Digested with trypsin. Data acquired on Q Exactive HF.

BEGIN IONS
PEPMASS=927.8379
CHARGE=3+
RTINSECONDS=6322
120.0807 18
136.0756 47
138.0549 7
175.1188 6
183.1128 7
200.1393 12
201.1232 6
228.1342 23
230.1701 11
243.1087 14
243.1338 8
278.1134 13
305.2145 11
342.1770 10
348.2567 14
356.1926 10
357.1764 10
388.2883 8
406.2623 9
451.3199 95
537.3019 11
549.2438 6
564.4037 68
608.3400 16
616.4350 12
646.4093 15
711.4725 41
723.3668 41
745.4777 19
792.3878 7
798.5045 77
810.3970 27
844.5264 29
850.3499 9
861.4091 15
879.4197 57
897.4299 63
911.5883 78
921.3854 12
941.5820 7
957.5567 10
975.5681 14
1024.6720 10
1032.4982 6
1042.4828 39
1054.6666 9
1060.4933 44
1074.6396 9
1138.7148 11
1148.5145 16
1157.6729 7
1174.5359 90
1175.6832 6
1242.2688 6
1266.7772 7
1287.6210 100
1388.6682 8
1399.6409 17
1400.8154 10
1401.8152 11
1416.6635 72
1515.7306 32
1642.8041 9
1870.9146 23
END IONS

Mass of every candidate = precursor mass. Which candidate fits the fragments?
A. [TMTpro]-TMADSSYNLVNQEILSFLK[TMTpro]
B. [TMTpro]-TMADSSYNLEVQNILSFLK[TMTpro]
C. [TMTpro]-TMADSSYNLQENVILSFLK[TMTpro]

Option: B; peptide: [TMTpro]-TMADSSYNLEVQNILSFLK[TMTpro].

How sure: 0.99
Ions assigned: F immonium 120.08; Y immonium 136.08; internal-LS-18 183.11; internal-NL-28 200.14; internal-LS 201.12; internal-NL 228.13; internal-QN 243.11; internal-LE 243.13; internal-YN 278.11; tag ion 305.21; internal-VQN 342.18; internal-QNI 356.19; internal-NLE 357.18; b1 406.26; y1 451.32; b2 537.30; y2 564.40; b3 608.34; y3 711.47; b4 723.37; b5-18 792.39; y4 798.50; b5 810.40; b6-18 879.42; b6 897.43; y5 911.59; y6 1024.67; a7 1032.50; b7-18 1042.48; b7 1060.49; y7 1138.71; b8 1174.54; y8 1266.78; b9 1287.62; a10 1388.67; b10-17 1399.64; b10 1416.66; b11 1515.73; b14 1870.91